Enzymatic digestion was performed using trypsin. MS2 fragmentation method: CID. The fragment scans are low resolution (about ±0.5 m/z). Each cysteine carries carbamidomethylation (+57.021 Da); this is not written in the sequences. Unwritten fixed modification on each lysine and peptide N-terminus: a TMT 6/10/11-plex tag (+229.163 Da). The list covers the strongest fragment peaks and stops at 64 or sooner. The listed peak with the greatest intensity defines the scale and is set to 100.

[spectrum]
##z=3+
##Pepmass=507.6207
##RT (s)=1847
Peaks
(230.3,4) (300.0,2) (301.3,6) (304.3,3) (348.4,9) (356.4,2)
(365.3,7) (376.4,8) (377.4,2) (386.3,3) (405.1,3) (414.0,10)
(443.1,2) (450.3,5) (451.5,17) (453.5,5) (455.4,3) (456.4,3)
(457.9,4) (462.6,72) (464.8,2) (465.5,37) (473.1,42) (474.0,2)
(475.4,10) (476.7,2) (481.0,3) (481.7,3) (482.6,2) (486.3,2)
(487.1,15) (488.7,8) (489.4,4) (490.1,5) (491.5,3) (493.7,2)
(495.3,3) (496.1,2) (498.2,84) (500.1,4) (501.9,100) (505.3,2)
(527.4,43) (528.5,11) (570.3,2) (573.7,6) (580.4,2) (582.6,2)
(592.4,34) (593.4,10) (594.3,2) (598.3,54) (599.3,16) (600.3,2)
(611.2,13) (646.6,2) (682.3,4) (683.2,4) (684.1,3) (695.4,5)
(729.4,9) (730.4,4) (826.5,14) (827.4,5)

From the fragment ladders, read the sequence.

In neutral form, the 3+ precursor at m/z 507.6207 has a mass of 1519.840 Da.

y series, reading in from the C-terminus, initial value water plus a proton (19.018):
y1 376.4: +357.4 = K(+229.16)
y2 505.3: +128.9 = E
y3 592.4: +87.1 = S
y4 729.4: +137.0 = H
y5 826.5: +97.1 = P
Taking the last y ion from MH+ leaves 694.3 = residues left unassigned

In the b series, reading runs from the N-terminus and begins at a proton (1.007):
b1 301.3: +300.3 = A with the terminal +229.16
b3 527.4: +226.1 = perhaps E + P, or L/I + L/I (order unknown)
b4 598.3: +70.9 = A
b5 695.4: +97.1 = P

These steps get as far as A[gap 226.1]APPHSEK, leaving the gaps open.

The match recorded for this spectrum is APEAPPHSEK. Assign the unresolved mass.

226.1 Da is PE, whose residues add up to 226.095.
Total: 1519.840 Da calculated, 1519.840 Da from the precursor.

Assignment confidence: 0.99
Marked peaks:
301.3  b1
348.4  b5^2
376.4  y1
377.4  y1 13C
414.0  y5^2
462.6  y6^2
465.5  b7^2
498.2  y7^2
501.9  p-H2O^3
505.3  y2
527.4  b3
528.5  b3 13C
592.4  y3
593.4  y3 13C
598.3  b4
599.3  b4 13C
611.2  y9^2
695.4  b5
729.4  y4
730.4  y4 13C
826.5  y5
827.4  y5 13C